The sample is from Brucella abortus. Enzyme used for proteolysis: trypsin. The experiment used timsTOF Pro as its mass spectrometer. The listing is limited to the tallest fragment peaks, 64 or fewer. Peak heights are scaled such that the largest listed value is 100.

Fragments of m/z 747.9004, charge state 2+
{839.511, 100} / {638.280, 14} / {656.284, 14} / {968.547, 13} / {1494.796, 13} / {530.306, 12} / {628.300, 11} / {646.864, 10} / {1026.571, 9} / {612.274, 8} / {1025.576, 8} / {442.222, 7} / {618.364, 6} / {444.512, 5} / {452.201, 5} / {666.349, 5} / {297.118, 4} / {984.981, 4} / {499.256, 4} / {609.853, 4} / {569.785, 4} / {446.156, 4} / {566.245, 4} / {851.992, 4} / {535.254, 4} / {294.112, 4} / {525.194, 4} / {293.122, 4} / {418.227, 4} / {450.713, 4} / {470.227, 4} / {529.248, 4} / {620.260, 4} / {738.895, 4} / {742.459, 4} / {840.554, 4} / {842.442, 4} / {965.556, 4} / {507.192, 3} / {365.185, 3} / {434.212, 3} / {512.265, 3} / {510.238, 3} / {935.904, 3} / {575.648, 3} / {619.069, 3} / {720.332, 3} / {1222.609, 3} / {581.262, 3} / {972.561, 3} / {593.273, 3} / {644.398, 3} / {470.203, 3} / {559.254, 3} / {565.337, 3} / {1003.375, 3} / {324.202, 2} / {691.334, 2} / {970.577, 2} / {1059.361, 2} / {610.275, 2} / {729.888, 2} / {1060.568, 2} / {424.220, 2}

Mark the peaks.
530.306 [y5]; 742.459 [y7 +VL]; 839.511 [y8 +P]; 968.547 [y9 +E]; 1025.576 [y10 +G]; 618.364 [y12++ +PL]; 646.864 [y13++ +G]; 470.227 [b5]; 656.284 [b7 +GE]; 609.853 [y12-NH3++]; 638.280 [b7-H2O]; 1060.568 [b11-H2O]; 738.895 [prec-H2O++]; 1494.796 [prec]; 1026.571 [y10 iso1]

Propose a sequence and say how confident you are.
SDGPLGEPVLINAGR, 99%

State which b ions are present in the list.
b5 and b7.

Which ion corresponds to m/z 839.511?
Ion: y8. m/z: 839.511. Corresponds to the last 8 residues (PVLINAGR), charge 1+.

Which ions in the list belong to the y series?
y5, y7, y8, y9, y10, y12 and y13.

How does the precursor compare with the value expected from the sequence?
Computed m/z 747.8992, giving +1.6 ppm error.